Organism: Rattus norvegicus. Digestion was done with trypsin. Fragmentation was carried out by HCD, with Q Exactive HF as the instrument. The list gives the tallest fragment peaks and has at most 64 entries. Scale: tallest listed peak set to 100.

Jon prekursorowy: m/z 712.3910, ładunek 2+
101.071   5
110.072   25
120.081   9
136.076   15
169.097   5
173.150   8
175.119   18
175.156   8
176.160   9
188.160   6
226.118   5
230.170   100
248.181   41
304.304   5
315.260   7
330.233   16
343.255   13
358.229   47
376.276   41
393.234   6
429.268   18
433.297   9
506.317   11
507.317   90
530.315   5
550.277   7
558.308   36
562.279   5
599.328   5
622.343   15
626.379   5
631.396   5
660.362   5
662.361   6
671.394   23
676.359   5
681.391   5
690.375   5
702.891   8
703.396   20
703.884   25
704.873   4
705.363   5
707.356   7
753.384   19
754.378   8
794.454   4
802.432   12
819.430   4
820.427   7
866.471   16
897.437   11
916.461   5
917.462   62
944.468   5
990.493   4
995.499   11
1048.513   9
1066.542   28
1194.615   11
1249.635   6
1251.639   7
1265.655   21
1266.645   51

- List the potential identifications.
  (tmt)-QAEIMDMK(tmt)
ID confidence: confident

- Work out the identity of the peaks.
  immonium Q at 101.071; tag ion at 230.170; a(1) at 330.233; b(1) at 358.229; y(1) at 376.276; b(2) at 429.268; y(2) at 507.317; a(3) at 530.315; b(3) at 558.308; y(3) at 622.343; b(4) at 671.394; y(4) at 753.384; b(5) at 802.432; y(5) at 866.471; b(6) at 917.462; y(6) at 995.499; y(7) at 1066.542

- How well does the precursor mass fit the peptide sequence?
  theoretical_mz=712.3881; error=+4.1 ppm.

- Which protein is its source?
  Charged multivesicular body protein 2A (Chmp2a, A0A8I5ZY10), residues 157 to 164 (other genes whose proteins hold it: 1).

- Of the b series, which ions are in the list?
  b1, b2, b3, b4, b5 and b6.